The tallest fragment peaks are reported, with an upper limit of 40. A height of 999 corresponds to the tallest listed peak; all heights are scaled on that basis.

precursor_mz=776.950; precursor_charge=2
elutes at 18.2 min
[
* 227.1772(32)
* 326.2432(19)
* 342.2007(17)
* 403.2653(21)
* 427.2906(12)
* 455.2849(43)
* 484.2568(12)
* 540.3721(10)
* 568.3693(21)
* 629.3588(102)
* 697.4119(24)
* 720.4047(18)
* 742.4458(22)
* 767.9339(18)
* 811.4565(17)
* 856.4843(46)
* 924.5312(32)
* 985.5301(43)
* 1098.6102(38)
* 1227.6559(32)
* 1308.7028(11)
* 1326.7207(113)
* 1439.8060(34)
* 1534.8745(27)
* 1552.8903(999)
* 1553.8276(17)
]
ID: LLVELENLPEAGKK
Probability correct: 99%
Chemical formula: C70H121N17O22
Calculated mass: 1551.8872 Da
Explained intensity: 97%
Backbone bonds with an ion: 9 of 13
From protein: DUF177 domain-containing protein (Amuc_0267, B2UMG1)
Taxon: Akkermansia muciniphila
Measured neutral mass: 1551.885 Da
Peak identities:
| m/z | ion |
|---|---|
| 1552.89 | prec |
| 1326.72 | y12 |
| 629.36 | y6 |
| 856.48 | y8 |
| 985.53 | y9 |
| 455.28 | b4 |
| 1098.61 | y10 |
| 1439.81 | y13 |
| 1227.66 | y11 |
| 924.53 | b8 |
| 227.18 | b2 |
| 697.41 | b6 |
| 742.45 | y7 |
| 568.37 | b5 |
| 403.27 | y4 |
| 326.24 | b3 |
| 720.40 | y13^2 |
| 342.20 | internal LVE |
| 811.46 | b7 |
| 484.26 | y9-H2O^2 |
| 427.29 | a4 |
| 1308.70 | y12-H2O |
| 540.37 | a5 |

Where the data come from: Source species: Akkermansia muciniphila ATCC BAA-835. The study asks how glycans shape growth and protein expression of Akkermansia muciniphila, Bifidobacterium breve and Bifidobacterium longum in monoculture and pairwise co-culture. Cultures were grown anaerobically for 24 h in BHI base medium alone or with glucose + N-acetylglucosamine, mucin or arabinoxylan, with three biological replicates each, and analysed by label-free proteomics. Conditions of this sample: strain: ATCC BAA-835; treatment: monoculture; medium: BHI base medium; material: cell pellet; time: 24 h. enzyme=trypsin. Spectrometer: timsTOF Pro.